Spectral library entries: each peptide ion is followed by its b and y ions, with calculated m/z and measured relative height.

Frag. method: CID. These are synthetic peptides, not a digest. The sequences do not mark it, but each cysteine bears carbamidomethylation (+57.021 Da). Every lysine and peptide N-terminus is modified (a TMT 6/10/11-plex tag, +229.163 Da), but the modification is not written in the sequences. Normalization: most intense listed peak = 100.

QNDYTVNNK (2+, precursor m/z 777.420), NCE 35
376.276	26	y(1)
402.742	6	y(5)++
490.319	10	y(2)
541.788	10	y(7)++
587.299	35	b(3)
604.362	42	y(3)
703.430	35	y(4)
750.362	100	b(4)
804.478	19	y(5)
851.410	16	b(5)
950.478	23	b(6)
967.541	13	y(6)
1064.521	16	b(7)
1178.564	6	b(8)
1196.611	19	y(8)

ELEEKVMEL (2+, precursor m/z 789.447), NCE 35
359.213	12	b(1)
472.297	27	b(2)
489.281	1	y(6)++
544.324	33	b(5)++
593.858	50	b(6)++
601.339	27	b(3)
610.344	1	y(8)++
659.378	62	b(7)++
723.899	100	b(8)++
730.382	15	b(4)
848.511	11	y(5)
977.554	11	y(6)
1087.640	3	b(5)
1106.596	9	y(7)
1186.708	3	b(6)
1219.681	13	y(8)

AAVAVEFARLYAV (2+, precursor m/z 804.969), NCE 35
301.207	24	b(1)
352.187	1	y(3)
372.244	37	b(2)
465.271	1	y(4)
471.313	43	b(3)
534.298	1	y(9)++
542.350	58	b(4)
569.816	4	y(10)++
572.837	48	b(9)++
619.351	8	y(11)++
621.372	15	y(5)
629.379	30	b(10)++
641.418	39	b(5)
654.869	5	y(12)++
692.409	25	y(6)
710.911	61	b(11)++
746.430	100	b(12)++
770.461	67	b(6)
839.477	47	y(7)
917.529	18	b(7)
968.520	38	y(8)
988.567	11	b(8)
1067.588	39	y(9)
1138.625	80	y(10)
1144.668	4	b(9)
1237.694	28	y(11)
1257.752	3	b(10)
1308.731	33	y(12)
1420.815	3	b(11)

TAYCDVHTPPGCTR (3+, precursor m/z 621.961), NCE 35
247.113	1	y(4)++
276.167	4	y(2)
344.166	7	y(6)++
402.255	2	b(2)
463.219	5	y(8)++
493.219	2	y(4)
512.753	16	y(9)++
538.755	42	b(7)++
565.318	3	b(3)
589.279	80	b(8)++
590.271	24	y(5)
637.805	2	b(9)++
687.324	100	y(6)
725.349	1	b(4)
788.372	23	y(7)
794.858	2	b(12)++
840.376	69	b(5)
845.382	4	b(13)++
925.431	3	y(8)
939.444	26	b(6)
1076.503	1	b(7)
1177.551	2	b(8)